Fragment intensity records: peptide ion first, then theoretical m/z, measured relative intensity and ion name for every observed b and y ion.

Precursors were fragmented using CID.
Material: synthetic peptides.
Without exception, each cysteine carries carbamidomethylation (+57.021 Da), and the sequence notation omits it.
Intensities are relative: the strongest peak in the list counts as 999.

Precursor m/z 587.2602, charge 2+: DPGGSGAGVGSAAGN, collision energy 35
190.082	60	y2
213.087	14	b2
261.119	92	y3
270.108	16	b3
327.130	73	b4
332.156	62	y4
414.162	64	b5
419.188	69	y5
471.183	43	b6
476.210	459	y6
542.221	329	b7
575.278	174	y7
599.242	59	b8
632.300	137	y8
698.310	999	b9
703.337	22	y9
755.332	140	b10
760.358	55	y10
842.364	231	b11
847.390	48	y11
904.412	6	y12
913.401	432	b12
961.433	6	y13
984.438	450	b13
1041.460	189	b14
1058.486	3	y14

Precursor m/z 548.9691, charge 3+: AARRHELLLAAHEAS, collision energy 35
177.087	1	y2
228.146	2	b4^2+
293.135	1	y6^2+
296.675	8	b5^2+
299.183	1	b3
306.130	6	y3
361.196	17	b6^2+
406.219	1	y8^2+
417.738	7	b7^2+
443.188	10	y4
455.284	7	b4
474.280	6	b8^2+
514.226	999	y5
527.282	29	y10^2+
530.822	15	b9^2+
566.341	29	b10^2+
585.263	3	y6
592.343	2	b5
595.812	3	y11^2+
601.859	373	b11^2+
670.389	188	b12^2+
673.862	2	y12^2+
698.347	3	y7
734.910	26	b13^2+
751.913	1	y13^2+
770.429	8	b14^2+
787.432	1	y14^2+
811.431	2	y8
834.469	1	b7
924.515	3	y9
1053.557	1	y10
1190.616	1	y11
1202.712	1	b11

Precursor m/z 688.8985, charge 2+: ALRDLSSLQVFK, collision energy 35
294.181	414	y2
341.230	71	b3
361.216	3	y6^2+
372.206	12	b7^2+
393.250	190	y3
428.748	74	b8^2+
456.257	149	b4
461.274	15	y8^2+
492.777	255	b9^2+
521.308	89	y4
542.311	174	b10^2+
569.341	112	b5
596.838	49	y10^2+
615.846	40	b11^2+
634.392	58	y5
653.380	29	y11^2+
656.373	135	b6
721.424	66	y6
743.405	216	b7
808.456	111	y7
856.489	319	b8
921.540	123	y8
984.547	783	b9
1036.567	113	y9
1083.616	999	b10
1192.668	4	y10
1230.684	414	b11

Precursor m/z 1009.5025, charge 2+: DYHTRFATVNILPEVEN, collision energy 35
361.172	11	y3
416.156	9	b3
490.214	3	y4
496.733	4	b8^2+
517.204	4	b4
546.267	5	b9^2+
587.267	520	y5
603.289	52	b10^2+
659.831	79	b11^2+
673.305	23	b5
700.351	239	y6
716.373	80	b12^2+
751.404	3	y13^2+
764.899	21	b13^2+
801.928	3	y14^2+
813.435	24	y7
820.374	33	b6
829.420	60	b14^2+
870.457	49	y15^2+
878.954	70	b15^2+
891.411	101	b7
927.478	202	y8
943.476	208	b16^2+
951.989	43	y16^2+
992.458	88	b8
1026.547	10	y9
1091.527	461	b9
1127.594	27	y10
1198.631	6	y11
1205.570	60	b10
1318.654	386	b11
1345.700	11	y12
1431.738	999	b12
1501.801	8	y13
1528.791	2	b13
1602.849	13	y14
1657.833	14	b14
1739.907	2	y15
1756.902	7	b15
1885.944	1	b16

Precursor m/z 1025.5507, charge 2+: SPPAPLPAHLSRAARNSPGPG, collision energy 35
327.166	76	y4
353.182	71	b4
414.198	15	y5
450.235	28	b5
491.279	9	b10^2+
528.241	16	y6
535.279	33	y11^2+
563.319	87	b6
591.821	6	y12^2+
648.365	13	b13^2+
660.350	31	y13^2+
660.372	31	b7
683.883	31	b14^2+
684.342	87	y7
731.409	32	b8
744.395	293	y15^2+
755.379	81	y8
761.934	222	b15^2+
800.937	40	y16^2+
818.955	177	b16^2+
826.417	205	y9
849.463	434	y17^2+
862.471	220	b17^2+
868.468	70	b9
884.982	63	y18^2+
910.998	68	b18^2+
933.508	999	y19^2+
939.508	196	b19^2+
981.552	349	b10
982.035	349	y20^2+
982.518	215	y10
988.035	172	b20^2+
1068.584	29	b11
1069.550	60	y11
1182.634	85	y12
1224.685	102	b12
1295.722	36	b13
1319.693	46	y13
1366.759	67	b14
1390.730	6	y14
1487.783	57	y15
1522.860	24	b15
1600.867	12	y16
1636.903	2	b16
1697.919	57	y17
1723.935	3	b17
1768.957	74	y18
1820.988	2	b18
1866.009	32	y19

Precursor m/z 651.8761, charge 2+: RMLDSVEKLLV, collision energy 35
231.170	15	y2
288.149	11	b2
301.200	1	y5^2+
302.150	5	b5^2+
344.254	16	y3
394.250	9	y7^2+
401.233	37	b3
416.205	2	b7^2+
472.349	64	y4
480.253	70	b8^2+
508.305	13	y9^2+
516.260	298	b4
536.795	960	b9^2+
573.826	33	y10^2+
593.337	999	b10^2+
601.392	46	y5
603.292	77	b5
700.460	11	y6
702.360	310	b6
787.492	79	y7
831.403	438	b7
902.519	5	y8
959.498	366	b8
1015.603	4	y9
1072.582	53	b9
1146.644	6	y10
1185.666	15	b10

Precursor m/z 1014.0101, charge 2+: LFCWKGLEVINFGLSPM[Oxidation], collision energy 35
350.138	222	y3
421.190	40	b3
463.222	16	y4
520.244	103	y5
567.294	11	b9^2+
607.270	56	b4
667.312	144	y6
710.879	16	y13^2+
735.365	86	b5
754.392	11	b12^2+
781.355	617	y7
792.386	46	b6
839.445	44	b14^2+
882.961	206	b15^2+
883.934	169	y15^2+
894.439	284	y8
905.470	242	b7
931.487	90	b16^2+
957.468	73	y16^2+
993.507	211	y9
1034.513	193	b8
1122.550	98	y10
1133.581	455	b9
1235.634	25	y11
1246.665	999	b10
1292.656	124	y12
1360.708	190	b11
1420.750	47	y13
1507.777	351	b12
1564.798	72	b13
1606.830	32	y14
1677.882	403	b14
1764.914	670	b15
1766.860	42	y15

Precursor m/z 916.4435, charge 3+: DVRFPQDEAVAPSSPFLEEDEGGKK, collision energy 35
275.208	8	y2
317.164	5	y6^2+
332.229	18	y3
371.204	38	b3
372.195	23	b6^2+
389.251	40	y4
429.709	13	b7^2+
446.206	7	y8^2+
494.230	62	b8^2+
518.272	149	b4
518.293	149	y5
529.749	243	b9^2+
576.283	11	y10^2+
579.283	276	b10^2+
614.801	226	b11^2+
615.325	226	b5
624.809	272	y11^2+
633.320	71	y6
668.325	116	y12^2+
706.844	17	b13^2+
711.841	49	y13^2+
743.383	163	b6
750.360	44	b14^2+
760.367	764	y14^2+
762.363	130	y7
795.886	556	y15^2+
845.420	144	y16^2+
858.410	279	b7
872.420	72	b16^2+
880.939	102	y17^2+
891.405	210	y8
928.963	5	b17^2+
945.460	131	y18^2+
987.453	93	b8
993.484	34	b18^2+
1004.490	133	y9
1058.005	30	b19^2+
1058.490	419	b9
1067.003	26	y20^2+
1115.519	95	b20^2+
1115.529	95	y21^2+
1151.558	75	y10
1157.559	469	b10
1180.040	19	b21^2+
1189.063	52	y22^2+
1208.551	19	b22^2+
1228.596	999	b11
1237.061	9	b23^2+
1248.611	495	y11
1267.114	20	y23^2+
1301.109	34	b24^2+
1316.648	7	y24^2+
1325.648	8	b12
1335.643	85	y12
1412.680	33	b13
1422.675	80	y13
1499.713	106	b14
1519.728	660	y14
1590.765	141	y15
1596.765	1	b15
1689.833	18	y16
1743.834	5	b16
1760.870	5	y17
1985.960	1	b18